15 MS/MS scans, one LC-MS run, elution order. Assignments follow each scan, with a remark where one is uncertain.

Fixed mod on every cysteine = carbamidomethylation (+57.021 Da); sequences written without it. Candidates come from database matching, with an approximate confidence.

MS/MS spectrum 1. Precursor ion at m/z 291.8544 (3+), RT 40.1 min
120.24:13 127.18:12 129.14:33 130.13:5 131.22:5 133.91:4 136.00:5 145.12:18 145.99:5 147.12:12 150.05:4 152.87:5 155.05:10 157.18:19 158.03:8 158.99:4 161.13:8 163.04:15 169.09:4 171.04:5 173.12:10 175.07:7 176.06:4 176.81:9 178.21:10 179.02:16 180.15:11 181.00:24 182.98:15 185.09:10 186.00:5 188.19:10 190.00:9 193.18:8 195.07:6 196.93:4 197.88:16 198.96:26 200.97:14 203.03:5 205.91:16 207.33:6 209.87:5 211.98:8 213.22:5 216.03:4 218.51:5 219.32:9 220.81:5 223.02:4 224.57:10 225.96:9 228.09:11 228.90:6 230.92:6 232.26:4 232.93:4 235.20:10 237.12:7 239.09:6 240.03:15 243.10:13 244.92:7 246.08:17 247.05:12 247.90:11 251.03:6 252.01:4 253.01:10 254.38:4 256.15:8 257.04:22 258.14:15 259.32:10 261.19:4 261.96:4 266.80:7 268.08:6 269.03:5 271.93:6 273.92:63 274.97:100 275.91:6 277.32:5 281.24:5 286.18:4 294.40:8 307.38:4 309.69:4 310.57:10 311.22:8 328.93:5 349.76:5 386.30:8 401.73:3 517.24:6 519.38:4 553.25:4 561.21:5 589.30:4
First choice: KEVIEKK
P(correct): 0.25
Alternative assignments: something else, 0.75
Explained peaks:
m/z 129.14: y(1)-H2O
m/z 147.12: y(1)
m/z 274.97: y(2)
m/z 517.24: y(4)

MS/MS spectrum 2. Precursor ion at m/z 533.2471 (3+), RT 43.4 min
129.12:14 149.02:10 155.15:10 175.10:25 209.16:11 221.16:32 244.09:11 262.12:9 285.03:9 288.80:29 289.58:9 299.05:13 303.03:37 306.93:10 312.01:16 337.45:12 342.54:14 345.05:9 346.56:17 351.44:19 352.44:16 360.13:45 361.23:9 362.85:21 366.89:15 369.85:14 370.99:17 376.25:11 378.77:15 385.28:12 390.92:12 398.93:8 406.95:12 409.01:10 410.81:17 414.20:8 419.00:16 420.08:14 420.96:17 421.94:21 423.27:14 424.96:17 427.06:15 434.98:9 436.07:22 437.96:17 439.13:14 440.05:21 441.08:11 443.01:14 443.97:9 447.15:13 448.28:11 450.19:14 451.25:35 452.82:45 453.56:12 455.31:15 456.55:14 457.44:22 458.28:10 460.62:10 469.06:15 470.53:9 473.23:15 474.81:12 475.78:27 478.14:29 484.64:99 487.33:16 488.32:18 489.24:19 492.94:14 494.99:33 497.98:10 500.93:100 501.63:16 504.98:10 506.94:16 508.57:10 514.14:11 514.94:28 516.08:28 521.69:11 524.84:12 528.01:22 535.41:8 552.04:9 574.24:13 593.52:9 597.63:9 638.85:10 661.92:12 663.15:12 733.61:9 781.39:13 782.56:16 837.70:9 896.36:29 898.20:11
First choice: unidentified

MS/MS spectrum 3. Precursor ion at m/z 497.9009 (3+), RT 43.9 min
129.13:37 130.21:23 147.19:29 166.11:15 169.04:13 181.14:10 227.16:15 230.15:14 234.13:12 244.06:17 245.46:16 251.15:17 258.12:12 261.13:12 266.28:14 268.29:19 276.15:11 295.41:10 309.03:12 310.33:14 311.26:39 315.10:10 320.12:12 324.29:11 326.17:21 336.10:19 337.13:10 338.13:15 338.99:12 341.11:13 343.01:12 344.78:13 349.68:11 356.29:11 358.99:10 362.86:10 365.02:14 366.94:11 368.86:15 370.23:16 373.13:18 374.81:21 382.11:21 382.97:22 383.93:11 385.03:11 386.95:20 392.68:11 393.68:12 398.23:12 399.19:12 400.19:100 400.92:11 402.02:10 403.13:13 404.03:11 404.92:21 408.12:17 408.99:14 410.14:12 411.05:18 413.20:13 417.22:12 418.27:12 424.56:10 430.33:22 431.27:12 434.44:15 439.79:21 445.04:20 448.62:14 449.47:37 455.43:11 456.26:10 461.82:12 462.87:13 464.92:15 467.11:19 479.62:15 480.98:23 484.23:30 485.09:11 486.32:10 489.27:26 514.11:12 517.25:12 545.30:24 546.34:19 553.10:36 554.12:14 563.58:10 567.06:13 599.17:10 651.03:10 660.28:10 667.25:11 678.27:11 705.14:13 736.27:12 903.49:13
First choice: no confident match

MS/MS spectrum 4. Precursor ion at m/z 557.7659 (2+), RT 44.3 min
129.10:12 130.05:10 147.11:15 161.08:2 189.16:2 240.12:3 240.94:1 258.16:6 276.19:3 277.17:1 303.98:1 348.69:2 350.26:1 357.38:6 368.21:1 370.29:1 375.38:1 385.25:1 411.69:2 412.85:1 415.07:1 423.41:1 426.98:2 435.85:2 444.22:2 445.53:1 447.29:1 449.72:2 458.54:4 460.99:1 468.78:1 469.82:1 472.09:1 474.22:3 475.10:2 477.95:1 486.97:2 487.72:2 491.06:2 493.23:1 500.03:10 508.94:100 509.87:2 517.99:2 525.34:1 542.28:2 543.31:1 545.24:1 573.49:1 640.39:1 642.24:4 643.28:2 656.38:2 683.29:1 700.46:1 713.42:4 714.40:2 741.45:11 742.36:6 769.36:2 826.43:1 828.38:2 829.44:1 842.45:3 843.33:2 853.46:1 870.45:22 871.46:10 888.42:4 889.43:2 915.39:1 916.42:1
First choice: TSERVS[Phospho]VEK
P(correct): 0.99
Calculated monoisotopic mass: 1113.5067 Da
Matched intensity: 66%
Organism: Saccharomyces cerevisiae
Explained peaks:
m/z 129.10: y(1)-H2O
m/z 147.11: y(1)
m/z 161.08: a(2)
m/z 258.16: y(2)-H2O
m/z 276.19: y(2)
m/z 435.85: b(8)-H3PO4 2+
m/z 444.22: y(4)-H3PO4
m/z 458.54: y(8)-H3PO4 2+
m/z 474.22: b(4)
m/z 508.94: parent-H3PO4 2+
m/z 542.28: y(4)
m/z 642.24: b(6)-H3PO4
m/z 643.28: b(6)-H3PO4 13C
m/z 741.45: b(7)-H3PO4
m/z 742.36: b(7)-H3PO4 13C
m/z 870.45: b(8)-H3PO4
m/z 871.46: b(8)-H3PO4 13C

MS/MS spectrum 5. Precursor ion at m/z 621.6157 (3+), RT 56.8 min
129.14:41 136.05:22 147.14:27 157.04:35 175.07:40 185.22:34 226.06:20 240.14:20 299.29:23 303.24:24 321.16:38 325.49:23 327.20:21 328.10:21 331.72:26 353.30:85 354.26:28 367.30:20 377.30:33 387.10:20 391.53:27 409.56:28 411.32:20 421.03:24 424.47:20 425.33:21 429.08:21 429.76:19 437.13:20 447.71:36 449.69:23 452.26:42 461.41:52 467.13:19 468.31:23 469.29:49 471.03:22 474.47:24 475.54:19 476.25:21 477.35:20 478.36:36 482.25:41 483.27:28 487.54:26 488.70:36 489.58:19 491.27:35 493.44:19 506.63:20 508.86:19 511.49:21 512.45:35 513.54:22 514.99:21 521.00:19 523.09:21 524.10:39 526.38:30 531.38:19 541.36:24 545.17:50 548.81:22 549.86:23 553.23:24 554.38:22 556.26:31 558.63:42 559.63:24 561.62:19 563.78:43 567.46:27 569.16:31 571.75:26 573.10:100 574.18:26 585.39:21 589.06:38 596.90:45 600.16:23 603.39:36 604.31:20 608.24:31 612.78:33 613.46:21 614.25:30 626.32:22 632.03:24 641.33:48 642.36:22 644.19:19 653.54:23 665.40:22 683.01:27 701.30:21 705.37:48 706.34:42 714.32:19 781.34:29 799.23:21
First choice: none found

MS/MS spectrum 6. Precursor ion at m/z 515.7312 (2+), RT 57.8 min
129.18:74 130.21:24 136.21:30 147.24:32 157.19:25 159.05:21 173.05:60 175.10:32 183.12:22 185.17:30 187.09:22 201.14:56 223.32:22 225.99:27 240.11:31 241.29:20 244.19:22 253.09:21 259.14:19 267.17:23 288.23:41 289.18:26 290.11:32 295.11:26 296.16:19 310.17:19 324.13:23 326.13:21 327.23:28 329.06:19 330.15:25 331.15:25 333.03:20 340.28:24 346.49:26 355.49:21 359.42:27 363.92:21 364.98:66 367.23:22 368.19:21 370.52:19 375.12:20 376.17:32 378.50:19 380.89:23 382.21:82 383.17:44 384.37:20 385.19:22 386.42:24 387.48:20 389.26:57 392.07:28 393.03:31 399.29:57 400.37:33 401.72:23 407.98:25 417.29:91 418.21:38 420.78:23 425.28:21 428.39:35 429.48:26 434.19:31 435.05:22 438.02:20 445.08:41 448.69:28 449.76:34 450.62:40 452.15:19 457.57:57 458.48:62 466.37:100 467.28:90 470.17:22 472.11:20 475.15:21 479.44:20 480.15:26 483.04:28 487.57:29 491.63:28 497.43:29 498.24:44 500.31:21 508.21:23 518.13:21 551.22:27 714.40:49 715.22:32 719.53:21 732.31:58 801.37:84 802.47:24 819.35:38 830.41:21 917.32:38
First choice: ISSDLSS[Phospho]NK
P(correct): 0.40
Alternative assignments: ISS[Phospho]DLSSNK, 0.30; ISSDLS[Phospho]SNK, 0.20
Organism: Saccharomyces cerevisiae
Explained peaks (top candidate):
m/z 129.18: y(1)-H2O
m/z 147.24: y(1)
m/z 173.05: a(2)
m/z 183.12: b(2)-H2O
m/z 201.14: b(2)
m/z 244.19: y(2)-NH3
m/z 288.23: b(3)
m/z 330.15: y(3)-H3PO4
m/z 385.19: b(4)-H2O
m/z 417.29: y(4)-H3PO4
m/z 428.39: y(3)
m/z 732.31: y(7)-H3PO4
m/z 819.35: y(8)-H3PO4
m/z 830.41: y(7)
m/z 917.32: y(8)

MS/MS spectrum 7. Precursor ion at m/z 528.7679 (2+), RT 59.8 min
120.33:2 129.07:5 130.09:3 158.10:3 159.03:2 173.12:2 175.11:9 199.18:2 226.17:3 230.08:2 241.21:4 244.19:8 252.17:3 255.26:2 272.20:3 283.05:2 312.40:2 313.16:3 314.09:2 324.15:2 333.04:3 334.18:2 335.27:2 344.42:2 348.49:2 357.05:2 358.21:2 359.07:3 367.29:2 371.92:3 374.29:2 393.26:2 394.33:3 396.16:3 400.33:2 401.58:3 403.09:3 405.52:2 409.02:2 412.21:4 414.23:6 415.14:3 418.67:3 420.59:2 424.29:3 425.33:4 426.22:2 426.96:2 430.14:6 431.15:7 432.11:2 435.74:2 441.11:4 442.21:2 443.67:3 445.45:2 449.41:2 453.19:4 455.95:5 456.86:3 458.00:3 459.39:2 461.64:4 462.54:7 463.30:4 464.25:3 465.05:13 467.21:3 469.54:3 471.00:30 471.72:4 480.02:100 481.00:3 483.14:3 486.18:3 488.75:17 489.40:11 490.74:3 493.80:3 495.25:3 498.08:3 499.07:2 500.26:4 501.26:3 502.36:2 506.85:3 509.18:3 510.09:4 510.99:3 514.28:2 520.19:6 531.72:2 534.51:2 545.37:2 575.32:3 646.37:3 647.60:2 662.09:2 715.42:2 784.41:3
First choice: RS[Phospho]STGLSLR
P(correct): 0.40
Alternative assignments: RSS[Phospho]TGLSLR, 0.20; RSSTGLS[Phospho]LR, 0.05; something else, 0.35
Explained peaks (top candidate):
m/z 129.07: a(1)
m/z 175.11: y(1)
m/z 226.17: b(2)-H3PO4
m/z 313.16: b(3)-H3PO4
m/z 324.15: b(2)
m/z 414.23: b(4)-H3PO4
m/z 471.00: b(5)-H3PO4
m/z 480.02: parent-H3PO4 2+
m/z 545.37: y(5)
m/z 646.37: y(6)
m/z 715.42: y(7)-H2O
m/z 784.41: b(8)-H3PO4

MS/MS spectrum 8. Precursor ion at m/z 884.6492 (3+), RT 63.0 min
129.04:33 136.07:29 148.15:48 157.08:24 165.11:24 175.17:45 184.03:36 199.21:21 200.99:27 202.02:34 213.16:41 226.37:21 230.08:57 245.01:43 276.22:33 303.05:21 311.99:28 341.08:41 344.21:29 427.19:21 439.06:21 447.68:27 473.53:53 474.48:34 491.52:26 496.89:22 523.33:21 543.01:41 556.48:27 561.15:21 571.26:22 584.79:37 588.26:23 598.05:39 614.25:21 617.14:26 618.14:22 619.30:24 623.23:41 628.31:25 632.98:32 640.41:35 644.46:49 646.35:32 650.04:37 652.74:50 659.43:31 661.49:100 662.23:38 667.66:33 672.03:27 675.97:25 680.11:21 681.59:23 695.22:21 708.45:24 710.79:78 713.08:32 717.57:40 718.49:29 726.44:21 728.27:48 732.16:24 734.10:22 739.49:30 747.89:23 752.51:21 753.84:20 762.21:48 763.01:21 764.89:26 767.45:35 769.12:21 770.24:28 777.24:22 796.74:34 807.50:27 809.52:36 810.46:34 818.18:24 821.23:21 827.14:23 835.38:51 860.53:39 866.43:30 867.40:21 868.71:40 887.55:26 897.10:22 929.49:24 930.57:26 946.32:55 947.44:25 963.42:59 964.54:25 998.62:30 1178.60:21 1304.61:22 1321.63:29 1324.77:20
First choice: none found

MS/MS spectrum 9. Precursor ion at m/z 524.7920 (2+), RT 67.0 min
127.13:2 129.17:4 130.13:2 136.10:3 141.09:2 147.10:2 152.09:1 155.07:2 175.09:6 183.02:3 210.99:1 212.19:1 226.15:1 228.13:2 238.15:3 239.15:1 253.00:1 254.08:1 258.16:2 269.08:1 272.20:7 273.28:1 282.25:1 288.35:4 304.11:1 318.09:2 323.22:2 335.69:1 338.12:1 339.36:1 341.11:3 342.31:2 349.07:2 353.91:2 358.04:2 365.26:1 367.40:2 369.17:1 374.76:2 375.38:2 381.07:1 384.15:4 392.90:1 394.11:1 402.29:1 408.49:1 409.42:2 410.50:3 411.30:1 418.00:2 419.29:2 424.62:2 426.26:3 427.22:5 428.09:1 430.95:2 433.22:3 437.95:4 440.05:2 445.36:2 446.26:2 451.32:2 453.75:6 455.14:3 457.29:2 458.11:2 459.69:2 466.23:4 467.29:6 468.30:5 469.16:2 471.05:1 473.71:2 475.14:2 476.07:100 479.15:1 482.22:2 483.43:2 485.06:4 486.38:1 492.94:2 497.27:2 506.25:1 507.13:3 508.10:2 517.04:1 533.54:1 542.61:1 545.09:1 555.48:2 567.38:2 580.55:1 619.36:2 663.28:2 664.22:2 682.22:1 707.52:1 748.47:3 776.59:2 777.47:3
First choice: no peptide assigned

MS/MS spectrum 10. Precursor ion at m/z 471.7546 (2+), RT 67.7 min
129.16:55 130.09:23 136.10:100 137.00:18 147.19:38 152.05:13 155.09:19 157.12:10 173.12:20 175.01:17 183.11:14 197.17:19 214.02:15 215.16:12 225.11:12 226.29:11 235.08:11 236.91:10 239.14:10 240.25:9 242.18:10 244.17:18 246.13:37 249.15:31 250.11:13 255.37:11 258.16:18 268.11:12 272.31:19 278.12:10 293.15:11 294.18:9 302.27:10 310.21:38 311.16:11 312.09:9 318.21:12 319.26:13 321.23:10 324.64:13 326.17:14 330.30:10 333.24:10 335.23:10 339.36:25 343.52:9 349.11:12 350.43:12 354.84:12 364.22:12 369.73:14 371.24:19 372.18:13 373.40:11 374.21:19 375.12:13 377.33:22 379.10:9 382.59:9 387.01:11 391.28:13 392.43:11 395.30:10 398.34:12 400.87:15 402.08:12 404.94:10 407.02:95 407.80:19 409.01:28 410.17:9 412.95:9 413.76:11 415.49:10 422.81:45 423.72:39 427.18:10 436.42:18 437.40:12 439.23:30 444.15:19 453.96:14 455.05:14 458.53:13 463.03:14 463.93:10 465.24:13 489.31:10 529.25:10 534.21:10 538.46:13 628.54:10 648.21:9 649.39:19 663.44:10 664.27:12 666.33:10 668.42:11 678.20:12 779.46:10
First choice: YLQEVYK
P(correct): 0.90
Calculated monoisotopic mass: 941.4858 Da
Matched intensity: 14%
Organism: Saccharomyces cerevisiae
Explained peaks:
m/z 129.16: y(1)-H2O
m/z 147.19: y(1)
m/z 249.15: a(2)
m/z 310.21: y(2)
m/z 377.33: a(3)
m/z 463.03: parent-H2O 2+
m/z 534.21: b(4)
m/z 538.46: y(4)
m/z 666.33: y(5)
m/z 779.46: y(6)

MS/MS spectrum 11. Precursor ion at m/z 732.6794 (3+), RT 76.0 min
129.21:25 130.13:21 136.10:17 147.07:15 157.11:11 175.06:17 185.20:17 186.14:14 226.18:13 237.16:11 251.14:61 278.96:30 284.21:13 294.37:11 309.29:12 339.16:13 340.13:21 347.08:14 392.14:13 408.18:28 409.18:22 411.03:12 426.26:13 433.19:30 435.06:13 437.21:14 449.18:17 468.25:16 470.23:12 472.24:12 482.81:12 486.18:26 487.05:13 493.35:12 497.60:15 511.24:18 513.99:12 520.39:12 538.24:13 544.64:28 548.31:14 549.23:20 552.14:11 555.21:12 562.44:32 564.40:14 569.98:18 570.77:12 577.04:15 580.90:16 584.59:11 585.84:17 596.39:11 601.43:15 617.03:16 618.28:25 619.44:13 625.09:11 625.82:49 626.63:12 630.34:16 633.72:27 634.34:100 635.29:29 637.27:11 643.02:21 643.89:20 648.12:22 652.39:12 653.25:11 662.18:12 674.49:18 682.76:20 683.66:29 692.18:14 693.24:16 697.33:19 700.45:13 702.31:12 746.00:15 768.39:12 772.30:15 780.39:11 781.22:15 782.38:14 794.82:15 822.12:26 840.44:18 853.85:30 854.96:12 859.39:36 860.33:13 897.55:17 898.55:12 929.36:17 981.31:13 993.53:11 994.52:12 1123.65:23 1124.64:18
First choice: no peptide assigned

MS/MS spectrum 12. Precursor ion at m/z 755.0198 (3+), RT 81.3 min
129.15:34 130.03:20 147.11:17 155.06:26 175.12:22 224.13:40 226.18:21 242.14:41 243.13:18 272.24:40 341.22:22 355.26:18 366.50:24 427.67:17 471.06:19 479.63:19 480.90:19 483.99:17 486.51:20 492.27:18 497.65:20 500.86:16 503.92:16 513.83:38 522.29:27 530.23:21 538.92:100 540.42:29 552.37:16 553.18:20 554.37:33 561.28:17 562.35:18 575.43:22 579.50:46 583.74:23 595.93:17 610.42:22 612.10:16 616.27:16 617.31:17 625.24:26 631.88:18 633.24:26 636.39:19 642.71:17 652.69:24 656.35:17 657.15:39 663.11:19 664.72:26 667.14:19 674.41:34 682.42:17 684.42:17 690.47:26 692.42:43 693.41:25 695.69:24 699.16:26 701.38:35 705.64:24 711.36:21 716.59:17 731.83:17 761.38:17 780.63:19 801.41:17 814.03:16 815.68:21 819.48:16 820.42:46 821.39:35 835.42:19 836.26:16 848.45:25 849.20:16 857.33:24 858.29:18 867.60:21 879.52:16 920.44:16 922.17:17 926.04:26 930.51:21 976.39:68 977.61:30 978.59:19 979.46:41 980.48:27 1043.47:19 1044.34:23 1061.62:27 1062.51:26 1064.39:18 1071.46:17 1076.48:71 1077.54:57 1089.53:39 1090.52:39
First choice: RYTASLQS[Phospho]SLPGSSDENGSVK
P(correct): 0.70
Alternative assignments: RYTASLQSS[Phospho]LPGSSDENGSVK, 0.25
Organism: Saccharomyces cerevisiae
Explained peaks (top candidate):
m/z 129.15: a(1) or y(1)-H2O
m/z 147.11: y(1)
m/z 492.27: b(4)
m/z 538.92: y(11) 2+
m/z 561.28: b(5)-H2O
m/z 616.27: y(6)-NH3
m/z 674.41: b(6)-H2O
m/z 692.42: b(6)
m/z 693.41: b(6) 13C
m/z 820.42: b(7)
m/z 835.42: y(8)
m/z 922.17: y(18) 2+
m/z 979.46: y(10)
m/z 980.48: y(10) 13C
m/z 1076.48: y(11)
m/z 1077.54: y(11) 13C

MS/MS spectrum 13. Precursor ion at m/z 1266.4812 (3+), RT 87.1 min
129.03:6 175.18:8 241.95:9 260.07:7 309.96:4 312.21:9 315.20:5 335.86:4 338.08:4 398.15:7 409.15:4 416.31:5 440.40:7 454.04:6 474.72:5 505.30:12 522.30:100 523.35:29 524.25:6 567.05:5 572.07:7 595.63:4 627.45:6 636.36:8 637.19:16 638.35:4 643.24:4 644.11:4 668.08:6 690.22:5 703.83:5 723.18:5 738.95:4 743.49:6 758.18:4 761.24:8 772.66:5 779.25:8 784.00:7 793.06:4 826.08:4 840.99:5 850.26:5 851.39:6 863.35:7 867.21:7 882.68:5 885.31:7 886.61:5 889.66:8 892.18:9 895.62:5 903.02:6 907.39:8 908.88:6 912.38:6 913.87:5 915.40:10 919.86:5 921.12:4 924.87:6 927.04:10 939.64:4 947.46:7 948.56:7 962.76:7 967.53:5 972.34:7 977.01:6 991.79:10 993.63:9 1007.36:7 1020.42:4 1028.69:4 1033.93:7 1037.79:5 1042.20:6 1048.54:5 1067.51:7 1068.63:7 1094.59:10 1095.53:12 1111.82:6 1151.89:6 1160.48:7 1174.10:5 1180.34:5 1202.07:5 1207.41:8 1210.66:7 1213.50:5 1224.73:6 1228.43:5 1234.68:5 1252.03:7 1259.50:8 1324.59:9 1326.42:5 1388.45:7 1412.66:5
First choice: SGSTTDDDKGS[Phospho]DKEDVMGDGS[Phospho]NDDDEDNVDPLHR
P(correct): 0.15
Alternative assignments: S[Phospho]GSTT[Phospho]DDDKGSDKEDVMGDGSNDDDEDNVDPLHR, 0.10; S[Phospho]GSTTDDDKGS[Phospho]DKEDVMGDGSNDDDEDNVDPLHR, 0.10; SGS[Phospho]TT[Phospho]DDDKGSDKEDVMGDGSNDDDEDNVDPLHR, 0.05; something else, 0.60
Explained peaks (top candidate):
m/z 175.18: y(1)
m/z 312.21: y(2)
m/z 505.30: y(4)-NH3
m/z 522.30: y(4)
m/z 523.35: y(4) 13C
m/z 636.36: b(18) 3+ or a(7)
m/z 637.19: y(5)
m/z 638.35: y(5) 13C
m/z 779.25: b(8)
m/z 889.66: y(23) 3+ or y(15) 2+
m/z 907.39: b(9)
m/z 924.87: b(17) 2+
m/z 991.79: y(18)-H3PO4 2+
m/z 1094.59: y(9)
m/z 1324.59: y(11)

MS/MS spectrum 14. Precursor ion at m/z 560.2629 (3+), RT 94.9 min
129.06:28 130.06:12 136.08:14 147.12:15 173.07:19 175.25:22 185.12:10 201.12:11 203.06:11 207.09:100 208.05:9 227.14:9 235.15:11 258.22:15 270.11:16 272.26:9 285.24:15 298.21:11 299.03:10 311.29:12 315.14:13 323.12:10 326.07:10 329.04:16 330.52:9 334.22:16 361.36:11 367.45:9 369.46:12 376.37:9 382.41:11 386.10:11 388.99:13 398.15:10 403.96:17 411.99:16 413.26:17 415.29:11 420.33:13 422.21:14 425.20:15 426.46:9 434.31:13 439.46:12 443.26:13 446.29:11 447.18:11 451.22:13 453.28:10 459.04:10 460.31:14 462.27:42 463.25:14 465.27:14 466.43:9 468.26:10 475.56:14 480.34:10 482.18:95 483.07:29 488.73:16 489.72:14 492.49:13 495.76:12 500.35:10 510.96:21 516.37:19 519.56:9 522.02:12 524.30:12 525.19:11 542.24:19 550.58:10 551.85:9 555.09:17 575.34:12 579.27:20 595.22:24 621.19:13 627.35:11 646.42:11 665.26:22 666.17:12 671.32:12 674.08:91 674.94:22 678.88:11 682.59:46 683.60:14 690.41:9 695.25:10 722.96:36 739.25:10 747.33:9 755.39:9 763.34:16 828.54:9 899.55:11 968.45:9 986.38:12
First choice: SFGPRGS[Phospho]LDSIGSYR
P(correct): 0.75
Alternative assignments: something else, 0.25
Explained peaks:
m/z 136.08: imm Y
m/z 175.25: y(1)
m/z 207.09: a(2)
m/z 235.15: b(2)
m/z 425.20: y(3)
m/z 482.18: y(4)
m/z 483.07: y(4) 13C
m/z 595.22: y(5)
m/z 671.32: b(13) 2+ or b(7)-H3PO4
m/z 674.08: y(13)-H3PO4 2+
m/z 682.59: y(6)
m/z 683.60: y(6) 13C
m/z 722.96: y(13) 2+

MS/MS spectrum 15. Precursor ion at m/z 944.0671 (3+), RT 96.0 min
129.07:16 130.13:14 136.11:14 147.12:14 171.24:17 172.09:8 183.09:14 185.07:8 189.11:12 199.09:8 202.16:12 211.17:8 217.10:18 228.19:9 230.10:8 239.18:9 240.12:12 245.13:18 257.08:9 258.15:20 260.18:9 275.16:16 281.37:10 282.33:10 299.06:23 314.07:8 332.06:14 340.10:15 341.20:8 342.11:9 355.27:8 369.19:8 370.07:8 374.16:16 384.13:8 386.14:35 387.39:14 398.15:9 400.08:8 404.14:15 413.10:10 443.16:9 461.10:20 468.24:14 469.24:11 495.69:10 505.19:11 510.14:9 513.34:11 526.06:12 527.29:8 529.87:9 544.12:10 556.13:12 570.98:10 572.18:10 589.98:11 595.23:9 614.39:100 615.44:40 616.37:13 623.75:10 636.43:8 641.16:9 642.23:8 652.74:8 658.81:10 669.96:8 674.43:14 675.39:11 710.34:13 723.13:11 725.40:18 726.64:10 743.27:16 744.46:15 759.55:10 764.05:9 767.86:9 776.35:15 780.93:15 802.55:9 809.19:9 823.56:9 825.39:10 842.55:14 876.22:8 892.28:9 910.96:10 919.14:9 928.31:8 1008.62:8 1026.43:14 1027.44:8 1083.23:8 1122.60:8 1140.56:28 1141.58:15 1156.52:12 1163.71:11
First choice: no reliable match

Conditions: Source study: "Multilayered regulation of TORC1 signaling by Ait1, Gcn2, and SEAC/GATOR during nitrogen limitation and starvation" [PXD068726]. Sample organism: Saccharomyces cerevisiae. The study examines how the TORC1 regulators Ait1, Gcn2 and SEAC/GATOR tune TORC1 signalling in budding yeast as cells shift from glutamine to proline medium and then to complete nitrogen starvation. Phosphoproteomics, with total protein measured from the enrichment flow-through, is compared across mutant strains and nitrogen conditions. The proteins had been digested by trypsin. MS used: Orbitrap Fusion Lumos. Fragment tolerance: 0.5 m/z.